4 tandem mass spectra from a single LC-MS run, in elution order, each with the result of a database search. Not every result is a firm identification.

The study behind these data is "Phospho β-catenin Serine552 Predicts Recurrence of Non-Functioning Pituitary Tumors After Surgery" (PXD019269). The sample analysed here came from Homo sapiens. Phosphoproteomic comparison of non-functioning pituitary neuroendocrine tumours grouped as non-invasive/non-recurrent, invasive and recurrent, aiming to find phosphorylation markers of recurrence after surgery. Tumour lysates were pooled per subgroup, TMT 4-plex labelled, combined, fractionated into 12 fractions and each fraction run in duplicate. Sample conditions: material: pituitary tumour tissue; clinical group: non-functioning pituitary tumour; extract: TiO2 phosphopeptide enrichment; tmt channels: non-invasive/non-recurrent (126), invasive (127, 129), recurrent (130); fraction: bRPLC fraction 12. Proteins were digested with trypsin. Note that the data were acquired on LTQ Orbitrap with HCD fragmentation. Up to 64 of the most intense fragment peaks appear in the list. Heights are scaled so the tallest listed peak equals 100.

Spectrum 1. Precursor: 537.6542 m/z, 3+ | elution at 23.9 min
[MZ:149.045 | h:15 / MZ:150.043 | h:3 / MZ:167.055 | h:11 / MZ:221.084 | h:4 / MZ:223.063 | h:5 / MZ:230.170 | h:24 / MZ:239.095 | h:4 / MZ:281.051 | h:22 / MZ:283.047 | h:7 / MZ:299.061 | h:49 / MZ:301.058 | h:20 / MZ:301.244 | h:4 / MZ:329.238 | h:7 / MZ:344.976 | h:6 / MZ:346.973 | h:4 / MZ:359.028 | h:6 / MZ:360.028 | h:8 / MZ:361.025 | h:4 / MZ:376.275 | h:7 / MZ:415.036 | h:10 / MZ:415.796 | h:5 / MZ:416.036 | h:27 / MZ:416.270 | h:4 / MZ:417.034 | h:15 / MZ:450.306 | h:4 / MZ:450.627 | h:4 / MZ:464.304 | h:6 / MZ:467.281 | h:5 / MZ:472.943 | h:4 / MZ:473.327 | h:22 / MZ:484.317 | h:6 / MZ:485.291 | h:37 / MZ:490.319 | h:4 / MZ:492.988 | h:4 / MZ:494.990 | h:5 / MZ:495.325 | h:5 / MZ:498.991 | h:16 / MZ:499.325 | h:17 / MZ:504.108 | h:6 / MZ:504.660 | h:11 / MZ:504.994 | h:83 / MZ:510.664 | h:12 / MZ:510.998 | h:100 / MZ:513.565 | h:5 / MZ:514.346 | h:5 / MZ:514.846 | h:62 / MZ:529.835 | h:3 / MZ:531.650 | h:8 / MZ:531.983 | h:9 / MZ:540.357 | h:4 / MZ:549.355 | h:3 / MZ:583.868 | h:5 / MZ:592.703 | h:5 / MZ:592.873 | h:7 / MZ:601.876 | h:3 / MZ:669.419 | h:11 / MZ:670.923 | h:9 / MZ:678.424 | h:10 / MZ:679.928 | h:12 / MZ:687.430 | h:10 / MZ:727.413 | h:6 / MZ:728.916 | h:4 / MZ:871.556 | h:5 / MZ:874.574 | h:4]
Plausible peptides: {"[TMT6plex]-VSS[Phospho]PTK[TMT6plex]PK[TMT6plex]": 0.99}
Peak annotations:
[MZ:149.045 | h:15 | assignment:unassigned / MZ:150.043 | h:3 | assignment:unassigned / MZ:167.055 | h:11 | assignment:unassigned / MZ:221.084 | h:4 | assignment:unassigned / MZ:223.063 | h:5 | assignment:unassigned / MZ:230.170 | h:24 | assignment:whole tag / MZ:239.095 | h:4 | assignment:unassigned / MZ:281.051 | h:22 | assignment:unassigned / MZ:283.047 | h:7 | assignment:unassigned / MZ:299.061 | h:49 | assignment:unassigned / MZ:301.058 | h:20 | assignment:unassigned / MZ:301.244 | h:4 | assignment:a_1 / MZ:329.238 | h:7 | assignment:b_1 / MZ:344.976 | h:6 | assignment:unassigned / MZ:346.973 | h:4 | assignment:unassigned / MZ:359.028 | h:6 | assignment:unassigned / MZ:360.028 | h:8 | assignment:unassigned / MZ:361.025 | h:4 | assignment:unassigned / MZ:376.275 | h:7 | assignment:y_1 / MZ:415.036 | h:10 | assignment:unassigned / MZ:415.796 | h:5 | assignment:y_3^2+ / MZ:416.036 | h:27 | assignment:unassigned / MZ:416.270 | h:4 | assignment:b_2 / MZ:417.034 | h:15 | assignment:unassigned / MZ:450.306 | h:4 | assignment:unassigned / MZ:450.627 | h:4 | assignment:unassigned / MZ:464.304 | h:6 | assignment:unassigned / MZ:467.281 | h:5 | assignment:unassigned / MZ:472.943 | h:4 | assignment:unassigned / MZ:473.327 | h:22 | assignment:y_2 / MZ:484.317 | h:6 | assignment:unassigned / MZ:485.291 | h:37 | assignment:b_3-H3PO4 / MZ:490.319 | h:4 | assignment:unassigned / MZ:492.988 | h:4 | assignment:unassigned / MZ:494.990 | h:5 | assignment:unassigned / MZ:495.325 | h:5 | assignment:unassigned / MZ:498.991 | h:16 | assignment:unassigned / MZ:499.325 | h:17 | assignment:unassigned / MZ:504.108 | h:6 | assignment:unassigned / MZ:504.660 | h:11 | assignment:unassigned / MZ:504.994 | h:83 | assignment:prec-H3PO4^3+ / MZ:510.664 | h:12 | assignment:unassigned / MZ:510.998 | h:100 | assignment:unassigned / MZ:513.565 | h:5 | assignment:unassigned / MZ:514.346 | h:5 | assignment:unassigned / MZ:514.846 | h:62 | assignment:y_5^2+ / MZ:529.835 | h:3 | assignment:unassigned / MZ:531.650 | h:8 | assignment:prec-H2O^3+ / MZ:531.983 | h:9 | assignment:prec-NH3^3+ / MZ:540.357 | h:4 | assignment:unassigned / MZ:549.355 | h:3 | assignment:y_6-H3PO4^2+ / MZ:583.868 | h:5 | assignment:unassigned / MZ:592.703 | h:5 | assignment:unassigned / MZ:592.873 | h:7 | assignment:y_7-H3PO4^2+ / MZ:601.876 | h:3 | assignment:unassigned / MZ:669.419 | h:11 | assignment:unassigned / MZ:670.923 | h:9 | assignment:unassigned / MZ:678.424 | h:10 | assignment:unassigned / MZ:679.928 | h:12 | assignment:unassigned / MZ:687.430 | h:10 | assignment:unassigned / MZ:727.413 | h:6 | assignment:unassigned / MZ:728.916 | h:4 | assignment:unassigned / MZ:871.556 | h:5 | assignment:unassigned / MZ:874.574 | h:4 | assignment:unassigned]

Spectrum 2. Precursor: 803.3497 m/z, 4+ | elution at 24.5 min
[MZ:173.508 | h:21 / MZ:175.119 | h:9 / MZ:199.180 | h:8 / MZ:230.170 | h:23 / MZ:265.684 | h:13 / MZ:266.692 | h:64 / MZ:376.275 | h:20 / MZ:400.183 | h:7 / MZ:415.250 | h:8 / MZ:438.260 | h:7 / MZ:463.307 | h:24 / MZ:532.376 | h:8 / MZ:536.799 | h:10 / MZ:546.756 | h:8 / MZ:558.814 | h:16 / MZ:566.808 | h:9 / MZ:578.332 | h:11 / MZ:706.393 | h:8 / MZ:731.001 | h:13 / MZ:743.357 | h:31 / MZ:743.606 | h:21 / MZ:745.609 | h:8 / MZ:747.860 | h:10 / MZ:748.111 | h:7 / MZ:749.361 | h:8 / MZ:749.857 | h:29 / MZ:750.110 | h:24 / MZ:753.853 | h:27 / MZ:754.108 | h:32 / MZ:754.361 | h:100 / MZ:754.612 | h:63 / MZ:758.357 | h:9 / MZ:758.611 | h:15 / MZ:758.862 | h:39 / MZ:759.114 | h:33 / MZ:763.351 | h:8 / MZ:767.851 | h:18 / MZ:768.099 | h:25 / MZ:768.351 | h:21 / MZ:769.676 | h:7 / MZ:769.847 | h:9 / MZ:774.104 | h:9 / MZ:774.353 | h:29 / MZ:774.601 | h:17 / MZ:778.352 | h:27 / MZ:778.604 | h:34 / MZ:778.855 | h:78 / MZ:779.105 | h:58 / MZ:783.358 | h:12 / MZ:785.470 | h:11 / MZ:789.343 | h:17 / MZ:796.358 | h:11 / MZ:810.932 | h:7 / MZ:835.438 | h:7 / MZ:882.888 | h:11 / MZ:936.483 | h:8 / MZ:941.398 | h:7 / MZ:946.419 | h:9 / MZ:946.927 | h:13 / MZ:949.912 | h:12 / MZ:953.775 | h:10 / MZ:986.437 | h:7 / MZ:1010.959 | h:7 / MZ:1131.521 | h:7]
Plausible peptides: {"[TMT6plex]-GQPRS[Phospho]QEESEEGEEDATS[Phospho]EVDK[TMT6plex]R": 0.65, "[TMT6plex]-GQPRS[Phospho]QEESEEGEEDAT[Phospho]SEVDK[TMT6plex]R": 0.20, "something else": 0.15}
The site of the modification is ambiguous.
Peak annotations for the leading candidate:
[MZ:173.508 | h:21 | assignment:unassigned / MZ:175.119 | h:9 | assignment:y_1 / MZ:199.180 | h:8 | assignment:unassigned / MZ:230.170 | h:23 | assignment:whole tag / MZ:265.684 | h:13 | assignment:unassigned / MZ:266.692 | h:64 | assignment:y_2^2+ / MZ:376.275 | h:20 | assignment:unassigned / MZ:400.183 | h:7 | assignment:unassigned / MZ:415.250 | h:8 | assignment:b_2 / MZ:438.260 | h:7 | assignment:y_5^2+ / MZ:463.307 | h:24 | assignment:unassigned / MZ:532.376 | h:8 | assignment:y_2 / MZ:536.799 | h:10 | assignment:unassigned / MZ:546.756 | h:8 | assignment:b_7^2+ / MZ:558.814 | h:16 | assignment:y_8-H3PO4^2+ / MZ:566.808 | h:9 | assignment:unassigned / MZ:578.332 | h:11 | assignment:unassigned / MZ:706.393 | h:8 | assignment:unassigned / MZ:731.001 | h:13 | assignment:unassigned / MZ:743.357 | h:31 | assignment:unassigned / MZ:743.606 | h:21 | assignment:unassigned / MZ:745.609 | h:8 | assignment:unassigned / MZ:747.860 | h:10 | assignment:unassigned / MZ:748.111 | h:7 | assignment:unassigned / MZ:749.361 | h:8 | assignment:unassigned / MZ:749.857 | h:29 | assignment:unassigned / MZ:750.110 | h:24 | assignment:unassigned / MZ:753.853 | h:27 | assignment:unassigned / MZ:754.108 | h:32 | assignment:unassigned / MZ:754.361 | h:100 | assignment:unassigned / MZ:754.612 | h:63 | assignment:unassigned / MZ:758.357 | h:9 | assignment:unassigned / MZ:758.611 | h:15 | assignment:unassigned / MZ:758.862 | h:39 | assignment:unassigned / MZ:759.114 | h:33 | assignment:unassigned / MZ:763.351 | h:8 | assignment:b_12-H3PO4^2+ / MZ:767.851 | h:18 | assignment:unassigned / MZ:768.099 | h:25 | assignment:unassigned / MZ:768.351 | h:21 | assignment:unassigned / MZ:769.676 | h:7 | assignment:unassigned / MZ:769.847 | h:9 | assignment:unassigned / MZ:774.104 | h:9 | assignment:unassigned / MZ:774.353 | h:29 | assignment:unassigned / MZ:774.601 | h:17 | assignment:unassigned / MZ:778.352 | h:27 | assignment:unassigned / MZ:778.604 | h:34 | assignment:unassigned / MZ:778.855 | h:78 | assignment:prec-H3PO4^4+ / MZ:779.105 | h:58 | assignment:prec-H3PO4^4+ isotope / MZ:783.358 | h:12 | assignment:unassigned / MZ:785.470 | h:11 | assignment:unassigned / MZ:789.343 | h:17 | assignment:unassigned / MZ:796.358 | h:11 | assignment:unassigned / MZ:810.932 | h:7 | assignment:unassigned / MZ:835.438 | h:7 | assignment:unassigned / MZ:882.888 | h:11 | assignment:unassigned / MZ:936.483 | h:8 | assignment:unassigned / MZ:941.398 | h:7 | assignment:unassigned / MZ:946.419 | h:9 | assignment:unassigned / MZ:946.927 | h:13 | assignment:unassigned / MZ:949.912 | h:12 | assignment:b_15-H3PO4^2+ / MZ:953.775 | h:10 | assignment:unassigned / MZ:986.437 | h:7 | assignment:unassigned / MZ:1010.959 | h:7 | assignment:y_16-H3PO4^2+ / MZ:1131.521 | h:7 | assignment:unassigned]

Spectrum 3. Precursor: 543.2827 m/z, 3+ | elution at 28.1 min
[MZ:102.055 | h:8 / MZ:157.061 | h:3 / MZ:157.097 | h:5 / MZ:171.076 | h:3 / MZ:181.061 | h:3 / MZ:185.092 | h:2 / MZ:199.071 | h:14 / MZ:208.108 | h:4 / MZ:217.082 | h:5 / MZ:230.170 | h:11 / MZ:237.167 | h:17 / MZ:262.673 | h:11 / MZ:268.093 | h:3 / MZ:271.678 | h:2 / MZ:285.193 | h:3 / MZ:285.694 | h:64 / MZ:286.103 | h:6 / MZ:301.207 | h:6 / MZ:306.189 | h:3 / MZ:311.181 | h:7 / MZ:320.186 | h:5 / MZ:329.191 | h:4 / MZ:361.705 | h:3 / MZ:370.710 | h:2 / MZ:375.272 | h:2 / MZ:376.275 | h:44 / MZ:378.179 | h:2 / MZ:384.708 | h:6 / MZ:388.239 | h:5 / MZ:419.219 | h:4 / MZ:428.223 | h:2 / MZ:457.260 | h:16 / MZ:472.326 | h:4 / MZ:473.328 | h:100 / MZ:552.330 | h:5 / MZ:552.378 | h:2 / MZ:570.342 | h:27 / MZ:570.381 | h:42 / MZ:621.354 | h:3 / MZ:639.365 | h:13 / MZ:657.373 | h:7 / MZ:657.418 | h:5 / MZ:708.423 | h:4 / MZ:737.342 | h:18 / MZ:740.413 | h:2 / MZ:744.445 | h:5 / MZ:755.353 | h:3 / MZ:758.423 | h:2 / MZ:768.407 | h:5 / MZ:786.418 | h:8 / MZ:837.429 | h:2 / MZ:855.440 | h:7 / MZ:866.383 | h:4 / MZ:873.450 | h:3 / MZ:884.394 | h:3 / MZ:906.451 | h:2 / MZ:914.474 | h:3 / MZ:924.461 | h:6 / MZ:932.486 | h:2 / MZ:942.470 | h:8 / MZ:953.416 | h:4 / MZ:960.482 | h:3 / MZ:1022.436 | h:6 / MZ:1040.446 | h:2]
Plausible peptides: {"[TMT6plex]-ASS[Phospho]LSESSPPK[TMT6plex]": 0.98}
Peak annotations:
[MZ:102.055 | h:8 | assignment:Imm-E / MZ:157.061 | h:3 | assignment:unassigned / MZ:157.097 | h:5 | assignment:SP-CO internal / MZ:171.076 | h:3 | assignment:unassigned / MZ:181.061 | h:3 | assignment:unassigned / MZ:185.092 | h:2 | assignment:SP internal / MZ:199.071 | h:14 | assignment:SE-H2O internal / MZ:208.108 | h:4 | assignment:unassigned / MZ:217.082 | h:5 | assignment:SE internal / MZ:230.170 | h:11 | assignment:whole tag / MZ:237.167 | h:17 | assignment:y_2^2+ / MZ:262.673 | h:11 | assignment:unassigned / MZ:268.093 | h:3 | assignment:unassigned / MZ:271.678 | h:2 | assignment:unassigned / MZ:285.193 | h:3 | assignment:unassigned / MZ:285.694 | h:64 | assignment:y_3^2+ / MZ:286.103 | h:6 | assignment:unassigned / MZ:301.207 | h:6 | assignment:b_1 / MZ:306.189 | h:3 | assignment:unassigned / MZ:311.181 | h:7 | assignment:unassigned / MZ:320.186 | h:5 | assignment:unassigned / MZ:329.191 | h:4 | assignment:unassigned / MZ:361.705 | h:3 | assignment:unassigned / MZ:370.710 | h:2 | assignment:unassigned / MZ:375.272 | h:2 | assignment:unassigned / MZ:376.275 | h:44 | assignment:y_1 / MZ:378.179 | h:2 | assignment:unassigned / MZ:384.708 | h:6 | assignment:unassigned / MZ:388.239 | h:5 | assignment:b_2 / MZ:419.219 | h:4 | assignment:unassigned / MZ:428.223 | h:2 | assignment:unassigned / MZ:457.260 | h:16 | assignment:b_3-H3PO4 / MZ:472.326 | h:4 | assignment:unassigned / MZ:473.328 | h:100 | assignment:y_2 / MZ:552.330 | h:5 | assignment:unassigned / MZ:552.378 | h:2 | assignment:unassigned / MZ:570.342 | h:27 | assignment:b_4-H3PO4 / MZ:570.381 | h:42 | assignment:y_3 / MZ:621.354 | h:3 | assignment:unassigned / MZ:639.365 | h:13 | assignment:unassigned / MZ:657.373 | h:7 | assignment:b_5-H3PO4 / MZ:657.418 | h:5 | assignment:y_4 / MZ:708.423 | h:4 | assignment:unassigned / MZ:737.342 | h:18 | assignment:b_5-H2O / MZ:740.413 | h:2 | assignment:unassigned / MZ:744.445 | h:5 | assignment:y_5 / MZ:755.353 | h:3 | assignment:b_5 / MZ:758.423 | h:2 | assignment:unassigned / MZ:768.407 | h:5 | assignment:unassigned / MZ:786.418 | h:8 | assignment:b_6-H3PO4 / MZ:837.429 | h:2 | assignment:unassigned / MZ:855.440 | h:7 | assignment:unassigned / MZ:866.383 | h:4 | assignment:b_6-H2O / MZ:873.450 | h:3 | assignment:b_7-H3PO4 / MZ:884.394 | h:3 | assignment:b_6 / MZ:906.451 | h:2 | assignment:unassigned / MZ:914.474 | h:3 | assignment:unassigned / MZ:924.461 | h:6 | assignment:unassigned / MZ:932.486 | h:2 | assignment:unassigned / MZ:942.470 | h:8 | assignment:unassigned / MZ:953.416 | h:4 | assignment:b_7-H2O / MZ:960.482 | h:3 | assignment:b_8-H3PO4 / MZ:1022.436 | h:6 | assignment:unassigned / MZ:1040.446 | h:2 | assignment:b_8-H2O]

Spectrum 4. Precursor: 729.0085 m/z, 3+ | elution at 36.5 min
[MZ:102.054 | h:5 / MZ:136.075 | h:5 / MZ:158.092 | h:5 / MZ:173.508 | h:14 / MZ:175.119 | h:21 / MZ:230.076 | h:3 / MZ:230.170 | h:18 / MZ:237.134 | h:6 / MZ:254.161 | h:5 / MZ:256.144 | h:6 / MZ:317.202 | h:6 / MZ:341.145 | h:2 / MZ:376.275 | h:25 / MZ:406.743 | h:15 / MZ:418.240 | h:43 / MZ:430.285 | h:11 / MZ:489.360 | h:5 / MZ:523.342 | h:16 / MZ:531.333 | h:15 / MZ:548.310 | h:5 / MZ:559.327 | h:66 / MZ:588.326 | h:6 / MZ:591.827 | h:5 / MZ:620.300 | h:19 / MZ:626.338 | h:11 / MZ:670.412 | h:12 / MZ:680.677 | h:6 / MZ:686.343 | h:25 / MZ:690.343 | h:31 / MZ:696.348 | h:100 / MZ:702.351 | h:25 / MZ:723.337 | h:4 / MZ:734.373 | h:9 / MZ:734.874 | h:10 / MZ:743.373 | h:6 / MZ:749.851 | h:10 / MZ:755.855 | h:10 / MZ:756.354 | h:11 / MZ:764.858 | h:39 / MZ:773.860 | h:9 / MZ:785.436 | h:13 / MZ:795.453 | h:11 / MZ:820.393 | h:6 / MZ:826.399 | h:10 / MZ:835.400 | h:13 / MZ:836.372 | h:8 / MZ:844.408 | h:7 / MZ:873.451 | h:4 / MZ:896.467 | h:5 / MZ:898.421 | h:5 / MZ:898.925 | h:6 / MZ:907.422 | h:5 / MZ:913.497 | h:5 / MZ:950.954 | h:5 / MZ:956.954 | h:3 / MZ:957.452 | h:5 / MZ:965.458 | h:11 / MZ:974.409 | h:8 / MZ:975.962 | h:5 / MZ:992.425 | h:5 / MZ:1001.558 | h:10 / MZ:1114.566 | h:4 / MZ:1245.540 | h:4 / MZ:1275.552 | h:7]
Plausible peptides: {"[TMT6plex]-SLEPRPWSS[Phospho]TDSDGSVR": 0.95, "[TMT6plex]-SLEPRPWS[Phospho]STDSDGSVR": 0.05}
The site of the modification is ambiguous.
Peak annotations for the leading candidate:
[MZ:102.054 | h:5 | assignment:Imm-E / MZ:136.075 | h:5 | assignment:unassigned / MZ:158.092 | h:5 | assignment:y_1-NH3 / MZ:173.508 | h:14 | assignment:unassigned / MZ:175.119 | h:21 | assignment:y_1 / MZ:230.076 | h:3 | assignment:unassigned / MZ:230.170 | h:18 | assignment:whole tag / MZ:237.134 | h:6 | assignment:unassigned / MZ:254.161 | h:5 | assignment:PR internal / MZ:256.144 | h:6 | assignment:unassigned / MZ:317.202 | h:6 | assignment:b_1 / MZ:341.145 | h:2 | assignment:unassigned / MZ:376.275 | h:25 | assignment:unassigned / MZ:406.743 | h:15 | assignment:b_5^2+ / MZ:418.240 | h:43 | assignment:y_4 / MZ:430.285 | h:11 | assignment:b_2 / MZ:489.360 | h:5 | assignment:unassigned / MZ:523.342 | h:16 | assignment:unassigned / MZ:531.333 | h:15 | assignment:a_3 / MZ:548.310 | h:5 | assignment:b_7^2+ / MZ:559.327 | h:66 | assignment:b_3 / MZ:588.326 | h:6 | assignment:unassigned / MZ:591.827 | h:5 | assignment:b_8^2+ / MZ:620.300 | h:19 | assignment:y_6 / MZ:626.338 | h:11 | assignment:b_9-H3PO4^2+ / MZ:670.412 | h:12 | assignment:unassigned / MZ:680.677 | h:6 | assignment:unassigned / MZ:686.343 | h:25 | assignment:unassigned / MZ:690.343 | h:31 | assignment:unassigned / MZ:696.348 | h:100 | assignment:prec-H3PO4^3+ / MZ:702.351 | h:25 | assignment:unassigned / MZ:723.337 | h:4 | assignment:prec-NH3^3+ / MZ:734.373 | h:9 | assignment:b_11-H3PO4^2+ / MZ:734.874 | h:10 | assignment:b_11-H3PO4^2+ isotope / MZ:743.373 | h:6 | assignment:unassigned / MZ:749.851 | h:10 | assignment:unassigned / MZ:755.855 | h:10 | assignment:unassigned / MZ:756.354 | h:11 | assignment:unassigned / MZ:764.858 | h:39 | assignment:y_14-H3PO4^2+ / MZ:773.860 | h:9 | assignment:unassigned / MZ:785.436 | h:13 | assignment:unassigned / MZ:795.453 | h:11 | assignment:b_5-NH3 / MZ:820.393 | h:6 | assignment:unassigned / MZ:826.399 | h:10 | assignment:unassigned / MZ:835.400 | h:13 | assignment:b_13-H3PO4^2+ / MZ:836.372 | h:8 | assignment:y_8 / MZ:844.408 | h:7 | assignment:unassigned / MZ:873.451 | h:4 | assignment:unassigned / MZ:896.467 | h:5 | assignment:unassigned / MZ:898.421 | h:5 | assignment:unassigned / MZ:898.925 | h:6 | assignment:unassigned / MZ:907.422 | h:5 | assignment:b_15-H3PO4^2+ / MZ:913.497 | h:5 | assignment:unassigned / MZ:950.954 | h:5 | assignment:unassigned / MZ:956.954 | h:3 | assignment:unassigned / MZ:957.452 | h:5 | assignment:unassigned / MZ:965.458 | h:11 | assignment:unassigned / MZ:974.409 | h:8 | assignment:unassigned / MZ:975.962 | h:5 | assignment:unassigned / MZ:992.425 | h:5 | assignment:y_10-H3PO4 / MZ:1001.558 | h:10 | assignment:unassigned / MZ:1114.566 | h:4 | assignment:unassigned / MZ:1245.540 | h:4 | assignment:unassigned / MZ:1275.552 | h:7 | assignment:y_12-H3PO4]